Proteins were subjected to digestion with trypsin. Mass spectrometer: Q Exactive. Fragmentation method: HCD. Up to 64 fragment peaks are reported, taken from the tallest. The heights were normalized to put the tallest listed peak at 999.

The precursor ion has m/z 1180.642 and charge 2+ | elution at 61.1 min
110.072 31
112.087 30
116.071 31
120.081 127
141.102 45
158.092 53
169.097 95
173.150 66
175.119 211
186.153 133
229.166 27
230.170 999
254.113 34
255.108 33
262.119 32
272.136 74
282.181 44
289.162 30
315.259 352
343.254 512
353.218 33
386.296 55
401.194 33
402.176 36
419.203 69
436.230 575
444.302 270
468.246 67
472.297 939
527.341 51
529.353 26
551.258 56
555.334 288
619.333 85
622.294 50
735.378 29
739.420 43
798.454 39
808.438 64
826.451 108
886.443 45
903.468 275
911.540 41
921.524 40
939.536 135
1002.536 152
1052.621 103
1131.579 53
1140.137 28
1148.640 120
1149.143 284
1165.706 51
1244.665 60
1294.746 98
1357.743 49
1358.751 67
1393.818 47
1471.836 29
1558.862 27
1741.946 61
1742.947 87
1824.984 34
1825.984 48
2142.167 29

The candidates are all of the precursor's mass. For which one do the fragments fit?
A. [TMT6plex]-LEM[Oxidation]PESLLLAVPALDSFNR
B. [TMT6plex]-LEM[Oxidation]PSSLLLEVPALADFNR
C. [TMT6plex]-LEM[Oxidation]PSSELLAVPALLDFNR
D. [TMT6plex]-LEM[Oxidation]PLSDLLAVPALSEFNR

Option B. Matches (b and y ions) = 7 for A, 16 for B, 8 for C and 7 for D.

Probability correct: 99%
Annotation: 112.087 -> Imm-R-NH3; 120.081 -> Imm-F; 141.102 -> PA-CO internal; 158.092 -> y1-NH3; 169.097 -> PA internal; 175.119 -> y1; 230.170 -> tag ion; 262.119 -> FN internal; 272.136 -> y2-NH3; 282.181 -> PAL internal; 289.162 -> y2; 315.259 -> a1; 343.254 -> b1; 353.218 -> PALA internal; 419.203 -> y3-NH3; 436.230 -> y3; 444.302 -> a2; 468.246 -> PALAD internal; 472.297 -> b2; 551.258 -> y4; 555.334 -> b3-CH4SO; 619.333 -> b3; 622.294 -> y5; 735.378 -> y6; 739.420 -> b5-CH4SO; 826.451 -> b6-CH4SO; 886.443 -> y8-NH3; 903.468 -> y8; 939.536 -> b7-CH4SO; 1002.536 -> y9; 1052.621 -> b8-CH4SO; 1131.579 -> y10; 1148.640 -> prec-CH4SO²⁺; 1149.143 -> prec-CH4SO²⁺+i; 1165.706 -> b9-CH4SO; 1244.665 -> y11; 1294.746 -> b10-CH4SO; 1357.743 -> y12; 1358.751 -> b10; 1393.818 -> b11-CH4SO; 1741.946 -> y16; 1742.947 -> y16+i; 1824.984 -> y17-CH4SO; 1825.984 -> y17-CH4SO+i